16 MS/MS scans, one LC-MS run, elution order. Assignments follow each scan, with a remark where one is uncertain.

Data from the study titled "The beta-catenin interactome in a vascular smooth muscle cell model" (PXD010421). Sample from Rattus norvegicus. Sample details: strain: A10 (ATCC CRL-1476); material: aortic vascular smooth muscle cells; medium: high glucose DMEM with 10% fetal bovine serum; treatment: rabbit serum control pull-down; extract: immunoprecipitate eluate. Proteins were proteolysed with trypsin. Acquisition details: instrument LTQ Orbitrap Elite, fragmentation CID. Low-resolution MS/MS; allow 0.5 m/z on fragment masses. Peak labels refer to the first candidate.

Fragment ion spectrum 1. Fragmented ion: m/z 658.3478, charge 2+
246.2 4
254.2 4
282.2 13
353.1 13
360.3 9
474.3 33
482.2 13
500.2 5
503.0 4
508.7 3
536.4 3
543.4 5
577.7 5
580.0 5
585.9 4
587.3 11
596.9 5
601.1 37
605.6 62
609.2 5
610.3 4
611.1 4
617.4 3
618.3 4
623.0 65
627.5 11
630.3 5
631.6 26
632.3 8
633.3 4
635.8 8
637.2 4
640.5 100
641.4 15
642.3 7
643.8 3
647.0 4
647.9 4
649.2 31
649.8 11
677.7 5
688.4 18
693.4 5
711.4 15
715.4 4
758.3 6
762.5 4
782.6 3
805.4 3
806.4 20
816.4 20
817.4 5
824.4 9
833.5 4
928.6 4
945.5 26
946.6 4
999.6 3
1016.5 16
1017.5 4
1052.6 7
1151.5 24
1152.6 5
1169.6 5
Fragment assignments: 246.2 y2 +VK; 360.3 y3 +N; 474.3 y4 +N; 587.3 y5 +L; 688.4 y6 +T; 816.4 y7 +Q; 945.5 y8 +E; 1016.5 y9 +A; 500.2 b4; 1169.6 b10; 999.6 y9-NH3; 282.2 b2-H2O; 353.1 b3-H2O; 482.2 b4-H2O; 711.4 b6-H2O; 824.4 b7-H2O; 1052.6 b9-H2O; 1151.5 b10-H2O; 649.2 parent-H2O^2; 817.4 y7 13C; 946.6 y8 13C; 1017.5 y9 13C
First choice: E(+57.02)LAEQTLNNVK
Match confidence: 55%
Other candidates: (+57.02)-ELAEQTLNNVK - 5%; something unlisted - 40%
Positional isomers that this scan does not fully resolve.
Measured neutral mass: 1314.681 Da

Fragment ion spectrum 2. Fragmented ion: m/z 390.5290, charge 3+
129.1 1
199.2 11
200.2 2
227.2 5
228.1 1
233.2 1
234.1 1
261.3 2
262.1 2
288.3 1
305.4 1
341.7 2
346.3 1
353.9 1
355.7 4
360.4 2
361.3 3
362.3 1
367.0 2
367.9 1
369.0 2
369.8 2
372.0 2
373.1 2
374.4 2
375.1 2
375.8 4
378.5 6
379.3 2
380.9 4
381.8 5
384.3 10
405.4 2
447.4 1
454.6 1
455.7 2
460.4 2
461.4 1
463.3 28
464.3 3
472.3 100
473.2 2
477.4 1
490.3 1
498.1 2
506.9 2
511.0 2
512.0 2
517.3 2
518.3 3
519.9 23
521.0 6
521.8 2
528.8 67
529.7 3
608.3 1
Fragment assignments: 361.3 y3 +TIK; 472.3 y8^2; 528.8 y9^2 +L; 227.2 b2 +LL; 355.7 b6^2; 463.3 y8-H2O^2; 519.9 y9-H2O^2; 199.2 a2; 362.3 y3 13C
First choice: LLSNDEVTIK plus a calcium ion in place of two protons (+37.947 Da), site not determined
Match confidence: 90%
Measured neutral mass: 1168.565 Da

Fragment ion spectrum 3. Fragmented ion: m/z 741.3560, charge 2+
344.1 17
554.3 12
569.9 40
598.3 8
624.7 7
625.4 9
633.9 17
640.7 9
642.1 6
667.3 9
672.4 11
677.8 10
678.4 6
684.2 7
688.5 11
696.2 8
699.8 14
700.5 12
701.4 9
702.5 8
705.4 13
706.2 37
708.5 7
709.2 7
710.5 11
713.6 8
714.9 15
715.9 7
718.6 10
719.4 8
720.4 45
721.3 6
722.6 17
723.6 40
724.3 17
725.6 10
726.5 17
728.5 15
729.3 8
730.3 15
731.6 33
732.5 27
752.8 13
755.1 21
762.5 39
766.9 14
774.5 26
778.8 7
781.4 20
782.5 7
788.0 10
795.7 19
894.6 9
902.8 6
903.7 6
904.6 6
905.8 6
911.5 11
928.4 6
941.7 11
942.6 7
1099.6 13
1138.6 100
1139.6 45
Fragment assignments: 554.3 y4; 667.3 y5 +L; 781.4 y6 +N; 894.6 y7 +I; 1138.6 y9 +PM(+15.99); 569.9 y9^2; 633.9 y10^2 +Q; 344.1 b3 +(+57.02)-TGQ; 928.4 b8; 684.2 b6-NH3; 911.5 b8-NH3; 782.5 y6 13C; 1139.6 y9 13C
First choice: (+57.02)-TGQPM(+15.99)INLYTDR
Match confidence: 65%
Other candidates: something unlisted - 35%
Measured neutral mass: 1480.697 Da

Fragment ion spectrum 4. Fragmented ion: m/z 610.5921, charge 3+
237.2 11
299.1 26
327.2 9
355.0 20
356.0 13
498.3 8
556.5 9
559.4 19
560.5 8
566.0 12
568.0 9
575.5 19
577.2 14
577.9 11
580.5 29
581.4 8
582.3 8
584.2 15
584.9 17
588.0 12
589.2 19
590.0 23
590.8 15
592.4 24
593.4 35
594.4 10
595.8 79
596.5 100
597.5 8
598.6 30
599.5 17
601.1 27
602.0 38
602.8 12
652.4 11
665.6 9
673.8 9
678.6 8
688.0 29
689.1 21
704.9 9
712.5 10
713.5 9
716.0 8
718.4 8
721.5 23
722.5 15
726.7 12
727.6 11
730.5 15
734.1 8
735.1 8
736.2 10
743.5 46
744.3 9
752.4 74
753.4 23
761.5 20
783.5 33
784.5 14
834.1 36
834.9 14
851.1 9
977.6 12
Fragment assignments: none
First choice: no reliable match
Measured neutral mass: 1828.754 Da

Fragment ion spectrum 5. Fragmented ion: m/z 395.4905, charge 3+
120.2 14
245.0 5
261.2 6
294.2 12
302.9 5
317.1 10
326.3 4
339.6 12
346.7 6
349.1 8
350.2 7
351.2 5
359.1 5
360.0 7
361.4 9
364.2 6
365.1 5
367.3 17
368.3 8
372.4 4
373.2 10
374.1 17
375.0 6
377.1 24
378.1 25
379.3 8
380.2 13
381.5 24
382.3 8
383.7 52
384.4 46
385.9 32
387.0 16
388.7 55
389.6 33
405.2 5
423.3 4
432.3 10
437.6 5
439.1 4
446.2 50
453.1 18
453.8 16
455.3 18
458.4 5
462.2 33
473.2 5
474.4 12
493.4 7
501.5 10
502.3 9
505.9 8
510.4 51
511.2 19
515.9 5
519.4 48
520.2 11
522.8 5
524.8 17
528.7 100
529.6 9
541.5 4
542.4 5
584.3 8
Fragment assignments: 294.2 y2 +FK; 423.3 y3 +E; 388.7 y6^2 +GEE(+37.95); 462.2 y7^2 +F; 519.4 y8^2 +N; 446.2 b7^2; 405.2 y3-H2O; 120.2 imm. F
First choice: FNFGEEEFK with a calcium ion in place of two protons (+37.947 Da); the site is not settled
Match confidence: 90%
Measured neutral mass: 1183.450 Da

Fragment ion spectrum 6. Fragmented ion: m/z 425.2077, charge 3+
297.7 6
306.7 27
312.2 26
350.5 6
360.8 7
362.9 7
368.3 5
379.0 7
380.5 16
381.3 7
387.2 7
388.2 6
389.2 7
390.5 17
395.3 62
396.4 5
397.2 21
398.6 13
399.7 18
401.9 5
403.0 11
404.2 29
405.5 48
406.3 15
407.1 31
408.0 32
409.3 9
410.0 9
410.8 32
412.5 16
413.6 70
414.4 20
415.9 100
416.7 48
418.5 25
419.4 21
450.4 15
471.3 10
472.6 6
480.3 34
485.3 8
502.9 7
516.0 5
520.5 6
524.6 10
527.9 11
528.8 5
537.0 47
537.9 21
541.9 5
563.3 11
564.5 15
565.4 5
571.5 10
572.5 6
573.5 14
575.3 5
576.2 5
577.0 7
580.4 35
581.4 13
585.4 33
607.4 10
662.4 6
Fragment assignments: 450.4 y4; 563.3 y5 +L; 662.4 y6 +V; 480.3 y9^2 +GSD(+37.95); 537.0 y10^2 +L; 580.4 y11^2 +S; 306.7 b6^2; 564.5 b11^2
First choice: NSLGSDVLFVGK with a calcium ion in place of two protons (+37.947 Da); the site is not settled
Match confidence: 90%
Measured neutral mass: 1272.601 Da

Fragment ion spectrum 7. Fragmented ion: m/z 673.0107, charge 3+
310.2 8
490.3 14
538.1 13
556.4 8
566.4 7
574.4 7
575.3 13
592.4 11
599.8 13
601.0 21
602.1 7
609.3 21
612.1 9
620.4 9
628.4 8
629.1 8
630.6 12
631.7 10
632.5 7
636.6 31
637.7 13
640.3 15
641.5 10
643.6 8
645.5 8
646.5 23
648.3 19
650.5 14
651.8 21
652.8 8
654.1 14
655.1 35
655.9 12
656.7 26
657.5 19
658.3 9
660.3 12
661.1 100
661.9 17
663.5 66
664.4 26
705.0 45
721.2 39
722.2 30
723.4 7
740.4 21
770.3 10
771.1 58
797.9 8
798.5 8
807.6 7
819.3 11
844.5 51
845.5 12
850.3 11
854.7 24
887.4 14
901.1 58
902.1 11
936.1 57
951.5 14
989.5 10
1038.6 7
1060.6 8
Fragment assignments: 310.2 y2 +YK; 538.1 y4 +DL; 609.3 y5 +A; 850.3 y7 +QL; 951.5 y8 +T; 1038.6 y9 +S; 599.8 y10^2 +C(+57.02); 656.7 y11^2 +N; 798.5 y14^2 +VAL; 819.3 b7; 490.3 b8^2 +C(+57.02); 797.9 b14^2; 936.1 b16^2 +LY; 705.0 b12^2 or b6
First choice: (+57.02)-IHNVALNC(+57.02)STQLADLYK
Match confidence: 60%
Other candidates: IH(+57.02)NVALNC(+57.02)STQLADLYK - 15%; something unlisted - 25%
Positional isomers that this scan does not fully resolve.
Measured neutral mass: 2016.010 Da

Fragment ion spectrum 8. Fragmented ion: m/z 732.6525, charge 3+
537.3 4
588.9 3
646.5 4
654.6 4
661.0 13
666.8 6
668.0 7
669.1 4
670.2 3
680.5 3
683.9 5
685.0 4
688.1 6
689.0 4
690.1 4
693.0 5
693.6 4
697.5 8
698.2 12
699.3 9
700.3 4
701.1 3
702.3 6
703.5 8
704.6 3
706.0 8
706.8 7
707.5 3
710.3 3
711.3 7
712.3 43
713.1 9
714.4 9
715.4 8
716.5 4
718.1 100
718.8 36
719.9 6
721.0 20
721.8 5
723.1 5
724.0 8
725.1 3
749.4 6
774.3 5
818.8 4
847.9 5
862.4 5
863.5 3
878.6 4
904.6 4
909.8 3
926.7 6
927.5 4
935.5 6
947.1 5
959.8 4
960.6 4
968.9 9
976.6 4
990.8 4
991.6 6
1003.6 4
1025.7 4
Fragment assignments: 976.6 y9; 968.9 b17^2
First choice: TPQNSDDC(+57.02)TYNLSSTLTLK + a calcium ion in place of two protons (+37.947 Da) (site open)
Match confidence: 40%
Other candidates: something unlisted - 60%
Measured neutral mass: 2194.936 Da

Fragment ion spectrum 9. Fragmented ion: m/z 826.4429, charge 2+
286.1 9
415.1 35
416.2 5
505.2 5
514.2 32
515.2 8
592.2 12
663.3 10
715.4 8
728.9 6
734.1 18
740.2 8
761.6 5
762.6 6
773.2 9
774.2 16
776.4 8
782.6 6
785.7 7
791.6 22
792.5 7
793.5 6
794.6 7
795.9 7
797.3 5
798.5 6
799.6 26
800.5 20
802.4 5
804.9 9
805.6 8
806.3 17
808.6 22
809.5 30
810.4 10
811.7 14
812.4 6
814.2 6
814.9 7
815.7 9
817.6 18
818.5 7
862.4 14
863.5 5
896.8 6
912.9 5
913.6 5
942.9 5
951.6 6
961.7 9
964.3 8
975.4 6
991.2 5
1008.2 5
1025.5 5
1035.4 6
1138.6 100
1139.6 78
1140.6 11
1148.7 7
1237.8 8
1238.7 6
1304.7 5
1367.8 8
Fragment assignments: 1138.6 y10; 1237.8 y11 +V; 286.1 b2 +(+57.02)-VE; 415.1 b3 +E; 514.2 b4 +V; 740.2 b6 +PE; 817.6 parent-H2O^2; 416.2 b3 13C; 515.2 b4 13C; 1139.6 y10 13C; 1238.7 y11 13C
First choice: (+57.02)-VEEVPELPLVVEDK
Match confidence: 35%
Other candidates: something unlisted - 65%
Measured neutral mass: 1650.871 Da

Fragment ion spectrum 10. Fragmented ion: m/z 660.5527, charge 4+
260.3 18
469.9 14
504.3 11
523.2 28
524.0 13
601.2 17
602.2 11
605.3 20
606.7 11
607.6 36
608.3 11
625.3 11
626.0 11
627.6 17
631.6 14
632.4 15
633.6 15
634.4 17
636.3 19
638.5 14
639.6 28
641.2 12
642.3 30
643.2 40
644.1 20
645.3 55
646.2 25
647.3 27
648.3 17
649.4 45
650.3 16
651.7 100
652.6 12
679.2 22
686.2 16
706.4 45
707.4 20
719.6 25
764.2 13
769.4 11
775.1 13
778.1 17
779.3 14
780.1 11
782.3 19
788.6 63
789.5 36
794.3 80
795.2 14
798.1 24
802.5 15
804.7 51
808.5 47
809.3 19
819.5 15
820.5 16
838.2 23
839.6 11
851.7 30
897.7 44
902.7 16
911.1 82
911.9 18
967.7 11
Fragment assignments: none
First choice: no confident match
Measured neutral mass: 2638.182 Da

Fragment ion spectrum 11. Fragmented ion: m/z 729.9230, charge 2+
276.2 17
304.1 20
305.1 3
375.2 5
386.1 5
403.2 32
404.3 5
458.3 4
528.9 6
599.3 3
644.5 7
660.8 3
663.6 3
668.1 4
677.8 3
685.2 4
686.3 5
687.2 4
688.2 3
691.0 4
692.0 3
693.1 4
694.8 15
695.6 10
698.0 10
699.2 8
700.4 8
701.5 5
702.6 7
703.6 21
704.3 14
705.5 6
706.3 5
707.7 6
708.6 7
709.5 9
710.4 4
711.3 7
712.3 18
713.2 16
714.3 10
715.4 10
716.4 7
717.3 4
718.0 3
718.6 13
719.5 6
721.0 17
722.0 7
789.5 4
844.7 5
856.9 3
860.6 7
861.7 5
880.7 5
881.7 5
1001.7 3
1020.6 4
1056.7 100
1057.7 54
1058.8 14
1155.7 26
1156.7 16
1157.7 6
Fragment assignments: 458.3 y4; 718.6 y6 +LF; 789.5 y7 +A; 860.6 y8 +A; 1056.7 y10 +PV; 528.9 y10^2; 1155.7 y11 +V; 304.1 b2 +(+57.02)-M(+15.99)V; 403.2 b3 +V; 599.3 b5 +PV; 1001.7 b9; 276.2 a2; 375.2 a3; 721.0 parent-H2O^2; 404.3 b3 13C; 719.5 y6 13C; 1057.7 y10 13C; 1156.7 y11 13C
First choice: (+57.02)-M(+15.99)VVPVAALFTPLK
Match confidence: 75%
Other candidates: something unlisted - 25%
Measured neutral mass: 1457.831 Da

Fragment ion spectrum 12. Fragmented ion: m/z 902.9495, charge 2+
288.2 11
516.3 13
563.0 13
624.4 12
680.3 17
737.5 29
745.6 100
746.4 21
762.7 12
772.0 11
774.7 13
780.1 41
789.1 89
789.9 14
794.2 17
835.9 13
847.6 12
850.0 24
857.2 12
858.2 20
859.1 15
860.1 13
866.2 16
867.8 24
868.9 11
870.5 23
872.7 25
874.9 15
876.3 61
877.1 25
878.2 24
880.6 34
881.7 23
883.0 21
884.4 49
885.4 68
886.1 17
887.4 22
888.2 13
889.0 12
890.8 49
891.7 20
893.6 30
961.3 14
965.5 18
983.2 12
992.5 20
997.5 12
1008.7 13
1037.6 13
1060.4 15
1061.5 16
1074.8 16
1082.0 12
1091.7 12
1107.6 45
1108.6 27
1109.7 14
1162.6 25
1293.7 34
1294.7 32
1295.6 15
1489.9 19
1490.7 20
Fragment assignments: 288.2 y2 +IR; 516.3 y4 +LD; 762.7 y6 +FV; 992.5 y8 +DD; 1107.6 y9 +D; 1293.7 y10 +W; 1489.9 y12 +PV; 745.6 y12^2; 789.1 y13^2 +S; 780.1 y13-H2O^2; 680.3 b6-NH3; 893.6 parent-H2O^2; 1108.6 y9 13C; 1294.7 y10 13C; 1490.7 y12 13C
First choice: LNSPVWDDDFVLDIR as its M+1 isotope
Match confidence: 99%
Modifications: none; Elemental formula: C82H122N20O26; Cleavages seen: 8 of 14; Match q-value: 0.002; Measured neutral mass: 1803.884 Da (M+1 peak)

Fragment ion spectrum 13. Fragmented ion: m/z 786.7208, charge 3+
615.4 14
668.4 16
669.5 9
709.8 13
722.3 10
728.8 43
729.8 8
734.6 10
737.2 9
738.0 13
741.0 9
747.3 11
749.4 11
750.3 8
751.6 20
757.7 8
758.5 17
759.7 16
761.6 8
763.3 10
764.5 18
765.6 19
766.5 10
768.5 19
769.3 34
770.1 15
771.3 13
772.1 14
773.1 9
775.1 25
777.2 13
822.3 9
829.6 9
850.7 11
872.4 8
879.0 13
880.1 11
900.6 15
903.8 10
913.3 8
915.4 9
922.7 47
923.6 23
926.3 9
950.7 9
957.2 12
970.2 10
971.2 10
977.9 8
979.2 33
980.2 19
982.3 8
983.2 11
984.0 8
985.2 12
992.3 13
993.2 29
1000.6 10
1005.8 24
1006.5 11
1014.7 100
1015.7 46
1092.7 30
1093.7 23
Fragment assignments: none
First choice: no peptide assigned
Measured neutral mass: 2357.141 Da

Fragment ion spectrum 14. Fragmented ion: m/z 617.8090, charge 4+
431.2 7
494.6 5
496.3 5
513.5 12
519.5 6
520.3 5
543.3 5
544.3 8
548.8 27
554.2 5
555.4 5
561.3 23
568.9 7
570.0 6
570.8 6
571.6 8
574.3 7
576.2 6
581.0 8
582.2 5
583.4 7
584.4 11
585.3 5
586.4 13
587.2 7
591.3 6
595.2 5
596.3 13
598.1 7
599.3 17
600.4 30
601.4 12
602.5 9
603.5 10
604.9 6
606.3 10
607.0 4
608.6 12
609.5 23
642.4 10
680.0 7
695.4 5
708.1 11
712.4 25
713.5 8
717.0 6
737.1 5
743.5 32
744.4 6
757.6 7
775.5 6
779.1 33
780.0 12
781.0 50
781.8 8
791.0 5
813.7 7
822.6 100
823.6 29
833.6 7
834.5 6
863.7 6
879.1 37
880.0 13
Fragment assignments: 544.3 y4; 743.5 y6 +QA; 708.1 y11^2; 779.1 y13^2 +AA; 822.6 y14^2 +S; 879.1 y15^2 +I; 513.5 b5; 584.4 b6 +A; 712.4 b7 +Q; 713.5 b7 13C; 744.4 y6 13C
First choice: KAEALAQISAAFEDLEQALQQR + a potassium ion in place of a proton (+37.956 Da) (site open)
Match confidence: 90%
Measured neutral mass: 2467.207 Da

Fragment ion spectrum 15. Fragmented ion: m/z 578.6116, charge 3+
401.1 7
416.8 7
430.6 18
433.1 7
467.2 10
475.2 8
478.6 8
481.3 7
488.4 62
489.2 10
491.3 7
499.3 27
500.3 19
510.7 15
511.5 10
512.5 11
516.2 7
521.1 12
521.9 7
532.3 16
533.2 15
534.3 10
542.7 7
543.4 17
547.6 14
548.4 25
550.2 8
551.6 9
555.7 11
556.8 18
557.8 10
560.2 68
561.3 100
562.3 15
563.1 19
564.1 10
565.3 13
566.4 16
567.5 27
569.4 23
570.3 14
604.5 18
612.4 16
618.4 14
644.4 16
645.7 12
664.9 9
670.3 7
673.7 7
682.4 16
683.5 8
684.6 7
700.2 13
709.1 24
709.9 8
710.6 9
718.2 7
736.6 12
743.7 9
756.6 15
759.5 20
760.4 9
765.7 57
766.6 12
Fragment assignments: 499.3 y4; 612.4 y5 +I; 759.5 y6 +F; 709.1 y11^2; 765.7 y12^2 +L; 488.4 b8^2; 618.4 b10^2 +FI; 682.4 b11^2 +Q; 481.3 y4-H2O; 760.4 y6 13C
First choice: GFLEFVEDFIQVPR + a calcium ion in place of two protons (+37.947 Da) (site open)
Match confidence: 40%
Other candidates: something unlisted - 60%
Measured neutral mass: 1732.813 Da

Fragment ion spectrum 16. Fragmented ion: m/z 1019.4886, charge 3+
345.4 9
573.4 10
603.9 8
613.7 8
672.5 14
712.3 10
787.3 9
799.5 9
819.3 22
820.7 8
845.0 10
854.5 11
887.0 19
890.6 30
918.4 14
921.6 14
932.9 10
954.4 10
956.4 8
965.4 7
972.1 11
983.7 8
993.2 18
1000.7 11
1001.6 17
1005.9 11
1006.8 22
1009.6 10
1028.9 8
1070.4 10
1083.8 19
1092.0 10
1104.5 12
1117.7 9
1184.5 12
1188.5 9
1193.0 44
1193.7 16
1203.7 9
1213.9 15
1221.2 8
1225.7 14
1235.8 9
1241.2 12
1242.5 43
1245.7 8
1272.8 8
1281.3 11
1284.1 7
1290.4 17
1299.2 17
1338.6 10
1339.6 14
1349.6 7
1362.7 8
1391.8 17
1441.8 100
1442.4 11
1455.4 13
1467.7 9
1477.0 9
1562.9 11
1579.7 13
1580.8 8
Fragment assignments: 345.4 y3 +AVR; 573.4 y5 +ID; 672.5 y6 +V; 890.6 y8 +AF; 1477.0 y14; 1225.7 b10; 1338.6 b11 +L; 1467.7 b12 +Q(+0.98); 1193.0 b21^2; 1242.5 b22^2 +V; 1299.2 b23^2 +I; 1441.8 b26^2 +DAV; 1001.6 y9-H2O; 972.1 y18-H2O^2; 1455.4 y26-H2O^2; 819.3 b14^2 or y7
First choice: EISFDTM(+15.99)QQELQ(+0.98)IGADDVEAFVIDAVR
Match confidence: 45%
Other candidates: EISFDTM(+15.99)Q(+0.98)QELQIGADDVEAFVIDAVR - 20%; EISFDTM(+15.99)QQ(+0.98)ELQIGADDVEAFVIDAVR - 20%; something unlisted - 15%
Positional isomers that this scan does not fully resolve.
Measured neutral mass: 3055.444 Da